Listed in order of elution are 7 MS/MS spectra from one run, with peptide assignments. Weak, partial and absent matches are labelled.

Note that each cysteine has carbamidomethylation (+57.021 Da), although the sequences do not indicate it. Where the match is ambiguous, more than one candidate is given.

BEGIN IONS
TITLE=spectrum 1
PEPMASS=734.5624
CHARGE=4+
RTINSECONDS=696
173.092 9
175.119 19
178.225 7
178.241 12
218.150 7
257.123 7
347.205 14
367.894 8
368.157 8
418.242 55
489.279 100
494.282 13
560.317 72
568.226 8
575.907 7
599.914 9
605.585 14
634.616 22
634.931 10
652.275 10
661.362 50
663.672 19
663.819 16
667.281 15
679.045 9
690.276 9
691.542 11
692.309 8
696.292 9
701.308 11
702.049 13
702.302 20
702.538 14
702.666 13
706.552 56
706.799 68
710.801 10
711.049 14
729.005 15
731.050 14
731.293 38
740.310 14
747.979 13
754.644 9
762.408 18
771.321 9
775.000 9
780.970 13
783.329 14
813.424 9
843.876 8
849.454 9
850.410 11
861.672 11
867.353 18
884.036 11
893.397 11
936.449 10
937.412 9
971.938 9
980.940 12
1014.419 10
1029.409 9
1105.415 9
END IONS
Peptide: unassigned

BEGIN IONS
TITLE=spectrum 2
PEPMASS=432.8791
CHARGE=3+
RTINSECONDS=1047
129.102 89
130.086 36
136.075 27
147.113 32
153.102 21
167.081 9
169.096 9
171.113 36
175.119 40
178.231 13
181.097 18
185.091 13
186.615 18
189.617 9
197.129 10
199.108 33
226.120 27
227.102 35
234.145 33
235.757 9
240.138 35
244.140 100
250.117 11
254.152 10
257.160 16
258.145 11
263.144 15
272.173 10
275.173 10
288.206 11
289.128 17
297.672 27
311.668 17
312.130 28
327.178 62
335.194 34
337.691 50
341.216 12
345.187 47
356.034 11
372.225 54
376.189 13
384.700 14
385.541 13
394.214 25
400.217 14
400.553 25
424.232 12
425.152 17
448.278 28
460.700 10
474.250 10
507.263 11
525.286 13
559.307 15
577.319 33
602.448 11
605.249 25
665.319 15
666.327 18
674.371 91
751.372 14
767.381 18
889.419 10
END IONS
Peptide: RST(ph)PTPELTSK
ID confidence: moderate
Other candidates: RSTPT(ph)PELTSK [very weak]
The doubt is over which residue is modified.
Peak annotations, taking the likeliest candidate:
| m/z | ion |
|---|---|
| 129.102 | y1-H2O |
| 130.086 | y1-NH3 |
| 147.113 | y1 |
| 171.113 | internal-PT-CO |
| 181.097 | internal-PT-H2O |
| 199.108 | internal-PT |
| 227.102 | internal-PE |
| 234.145 | y2 |
| 244.140 | b2 |
| 263.144 | b5-H3PO4 2+ |
| 311.668 | b6-H3PO4 2+ |
| 312.130 | b5 2+ |
| 327.178 | b3-H3PO4 |
| 335.194 | y3 |
| 337.691 | y6 2+ |
| 376.189 | b7-H3PO4 2+ |
| 400.217 | precursor-H3PO4 3+ |
| 424.232 | b4-H3PO4 |
| 425.152 | b3 |
| 448.278 | y4 |
| 525.286 | b5-H3PO4 |
| 559.307 | y5-H2O |
| 577.319 | y5 |
| 605.249 | b5-H2O |
| 674.371 | y6 |
| 751.372 | b7-H3PO4 |

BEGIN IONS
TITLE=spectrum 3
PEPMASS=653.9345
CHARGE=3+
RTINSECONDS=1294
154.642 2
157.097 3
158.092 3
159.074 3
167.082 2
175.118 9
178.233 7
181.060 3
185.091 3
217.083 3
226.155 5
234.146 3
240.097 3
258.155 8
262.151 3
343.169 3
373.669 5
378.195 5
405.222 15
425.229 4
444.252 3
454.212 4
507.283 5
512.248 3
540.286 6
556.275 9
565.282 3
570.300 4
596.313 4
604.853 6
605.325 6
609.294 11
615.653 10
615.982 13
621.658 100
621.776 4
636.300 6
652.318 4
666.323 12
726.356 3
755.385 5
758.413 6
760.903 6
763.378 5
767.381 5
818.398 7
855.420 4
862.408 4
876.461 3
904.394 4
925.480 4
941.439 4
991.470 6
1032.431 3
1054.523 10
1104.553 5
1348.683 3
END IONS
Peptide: RAS(ph)QSS(ph)LESSTGPSYSR
ID confidence: very weak
Other candidates: RAS(ph)QS(ph)SLESSTGPSYSR [very weak]; RASQS(ph)S(ph)LESSTGPSYSR [very weak]; RAS(ph)QSSLES(ph)STGPSYSR [very weak]
The doubt is over which residue is modified.
Peak annotations, taking the likeliest candidate:
| m/z | ion |
|---|---|
| 158.092 | y1-NH3 |
| 175.118 | y1 |
| 262.151 | y2 |
| 425.229 | b4-H3PO4 |
| 512.248 | y4 |
| 609.294 | y5 |
| 666.323 | y6 |
| 767.381 | y7 |
| 941.439 | y9 |

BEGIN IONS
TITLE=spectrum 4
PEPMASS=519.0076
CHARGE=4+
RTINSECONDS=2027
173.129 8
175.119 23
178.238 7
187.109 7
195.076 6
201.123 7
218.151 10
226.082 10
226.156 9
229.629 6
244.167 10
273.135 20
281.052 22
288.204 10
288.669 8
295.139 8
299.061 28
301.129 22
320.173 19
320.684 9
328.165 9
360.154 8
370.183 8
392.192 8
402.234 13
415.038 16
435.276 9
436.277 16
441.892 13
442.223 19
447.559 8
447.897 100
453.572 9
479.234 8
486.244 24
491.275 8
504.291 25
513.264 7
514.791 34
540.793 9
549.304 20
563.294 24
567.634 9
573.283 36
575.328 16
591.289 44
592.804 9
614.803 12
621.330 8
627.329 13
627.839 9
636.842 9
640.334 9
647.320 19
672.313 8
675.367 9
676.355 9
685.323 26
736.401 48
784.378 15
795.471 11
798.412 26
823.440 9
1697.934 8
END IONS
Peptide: RYPSSISSS(ph)PQKDLTQAK
ID confidence: strong
Peak annotations:
| m/z | ion |
|---|---|
| 201.123 | y2-NH3 |
| 218.151 | y2 |
| 320.173 | b2 |
| 402.234 | y7 2+ |
| 486.244 | b4-H2O |
| 514.791 | y9 2+ |
| 549.304 | y10-H3PO4 2+ |
| 563.294 | a5 |
| 573.283 | b5-H2O |
| 591.289 | b5 |
| 675.367 | y6 |
| 685.323 | y12 2+ |

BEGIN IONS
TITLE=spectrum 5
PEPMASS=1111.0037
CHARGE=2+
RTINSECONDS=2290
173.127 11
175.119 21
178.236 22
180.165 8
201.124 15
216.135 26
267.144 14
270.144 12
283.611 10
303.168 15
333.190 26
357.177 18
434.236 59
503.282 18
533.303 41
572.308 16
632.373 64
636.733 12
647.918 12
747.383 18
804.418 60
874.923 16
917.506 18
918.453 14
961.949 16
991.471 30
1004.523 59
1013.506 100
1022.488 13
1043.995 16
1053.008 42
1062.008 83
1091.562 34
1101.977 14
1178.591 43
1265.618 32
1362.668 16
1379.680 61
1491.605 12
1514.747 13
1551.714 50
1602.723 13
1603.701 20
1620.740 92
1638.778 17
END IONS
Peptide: LSSSKS(ph)GDNSSSSLGDVVTGTR
ID confidence: very strong
Peak annotations:
| m/z | ion |
|---|---|
| 173.127 | a2 |
| 175.119 | y1 |
| 201.124 | b2 |
| 216.135 | internal-SK |
| 270.144 | b3-H2O |
| 303.168 | internal-SSK |
| 333.190 | y3 |
| 357.177 | b4-H2O |
| 434.236 | y4 |
| 503.282 | b5 |
| 533.303 | y5 |
| 572.308 | b6-H3PO4 |
| 632.373 | y6 |
| 804.418 | y8 |
| 874.923 | y18-H3PO4 2+ |
| 917.506 | y9 |
| 918.453 | y19-H3PO4 2+ |
| 961.949 | y20-H3PO4 2+ |
| 1004.523 | y10 |
| 1062.008 | precursor-H3PO4 2+ |
| 1091.562 | y11 |
| 1101.977 | precursor-H2O 2+ |
| 1178.591 | y12 |
| 1265.618 | y13 |
| 1362.668 | y14-NH3 |
| 1379.680 | y14 |
| 1551.714 | y16 |
| 1620.740 | y17-H3PO4 |

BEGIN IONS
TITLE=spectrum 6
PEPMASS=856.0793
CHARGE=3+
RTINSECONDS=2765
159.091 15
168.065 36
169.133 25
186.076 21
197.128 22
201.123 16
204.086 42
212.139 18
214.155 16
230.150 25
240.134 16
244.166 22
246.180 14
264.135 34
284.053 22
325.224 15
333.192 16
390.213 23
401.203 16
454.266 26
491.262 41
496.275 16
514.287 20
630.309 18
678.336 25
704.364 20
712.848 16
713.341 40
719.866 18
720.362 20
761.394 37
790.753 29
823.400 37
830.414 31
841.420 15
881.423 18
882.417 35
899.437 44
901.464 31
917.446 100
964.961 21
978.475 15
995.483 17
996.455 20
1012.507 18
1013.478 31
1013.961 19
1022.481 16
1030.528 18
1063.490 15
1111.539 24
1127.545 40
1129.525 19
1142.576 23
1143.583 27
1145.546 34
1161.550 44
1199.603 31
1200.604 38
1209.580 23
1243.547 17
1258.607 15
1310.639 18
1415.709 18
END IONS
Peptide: KTPVKEPNSENVDISS(ph)GGGVTGWK
ID confidence: moderate
Other candidates: KTPVKEPNSENVDIS(ph)SGGGVTGWK [very weak]
The doubt is over which residue is modified.
Peak annotations, taking the likeliest candidate:
| m/z | ion |
|---|---|
| 159.091 | imm(W) |
| 212.139 | b2-H2O |
| 230.150 | b2 |
| 325.224 | internal-PVK |
| 333.192 | y2 |
| 390.213 | y3 |
| 454.266 | internal-PVKE |
| 491.262 | y4 |
| 704.364 | y7 |
| 719.866 | b13 2+ |
| 720.362 | b13 2+ M+1 |
| 761.394 | y8 |
| 830.414 | y9-H3PO4 |
| 917.446 | y10-H3PO4 |
| 1030.528 | y11-H3PO4 |
| 1145.546 | y12-H3PO4 |
| 1243.547 | y12 |

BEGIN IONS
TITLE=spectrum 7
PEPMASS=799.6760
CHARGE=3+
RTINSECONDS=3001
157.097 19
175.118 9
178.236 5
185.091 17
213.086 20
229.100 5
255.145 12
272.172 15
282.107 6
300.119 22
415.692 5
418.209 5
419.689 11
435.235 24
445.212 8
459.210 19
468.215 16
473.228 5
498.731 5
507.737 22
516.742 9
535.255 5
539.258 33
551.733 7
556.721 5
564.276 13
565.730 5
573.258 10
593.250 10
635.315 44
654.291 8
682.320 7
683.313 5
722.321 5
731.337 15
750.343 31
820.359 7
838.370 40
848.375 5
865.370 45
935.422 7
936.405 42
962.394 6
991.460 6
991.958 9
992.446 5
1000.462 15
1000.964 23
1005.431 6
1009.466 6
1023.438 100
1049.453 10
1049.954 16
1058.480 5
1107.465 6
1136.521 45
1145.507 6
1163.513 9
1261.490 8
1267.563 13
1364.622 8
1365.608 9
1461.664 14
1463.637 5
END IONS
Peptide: SPDPERSS(ph)PPMLSADDAEYPR
ID confidence: moderate
Other candidates: SPDPERS(ph)SPPMLSADDAEYPR [very weak]
The doubt is over which residue is modified.
Peak annotations, taking the likeliest candidate:
| m/z | ion |
|---|---|
| 157.097 | a2 |
| 175.118 | y1 |
| 185.091 | b2 |
| 213.086 | internal-PD |
| 229.100 | internal-PM |
| 255.145 | y2-NH3 |
| 272.172 | y2 |
| 282.107 | b3-H2O |
| 300.119 | b3 |
| 418.209 | y3-NH3 |
| 419.689 | b8-H3PO4 2+ |
| 435.235 | y3 |
| 468.215 | b9-H3PO4 2+ |
| 516.742 | b10-H3PO4 2+ |
| 556.721 | b10-H2O 2+ |
| 564.276 | y4 |
| 565.730 | b10 2+ |
| 635.315 | y5 |
| 682.320 | b6 |
| 731.337 | y13 2+ |
| 750.343 | y6 |
| 838.370 | b8-H3PO4 |
| 865.370 | y7 |
| 935.422 | b9-H3PO4 |
| 936.405 | y8 |
| 1000.462 | y18-H3PO4 2+ |
| 1000.964 | y18-H3PO4 2+ M+1 |
| 1005.431 | y9-H2O |
| 1023.438 | y9 |
| 1049.453 | y18 2+ |
| 1049.954 | y18 2+ M+1 |
| 1136.521 | y10 |
| 1163.513 | b11-H3PO4 |
| 1261.490 | b11 |
| 1267.563 | y11 |
| 1364.622 | y12 |
| 1461.664 | y13 |

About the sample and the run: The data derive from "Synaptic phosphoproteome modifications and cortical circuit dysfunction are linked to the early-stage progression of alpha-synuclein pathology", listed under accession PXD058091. The sample was sourced from Mus musculus. Sample conditions: strain: C57; material: sensorimotor cortex homogenate; treatment: alpha-synuclein preformed fibrils; time: 3 months post-injection; extract: phosphopeptide enrichment (PolyMAC). Proteolysis was carried out with trypsin. Peptides were fragmented with HCD and the spectra were recorded on Orbitrap Fusion Lumos.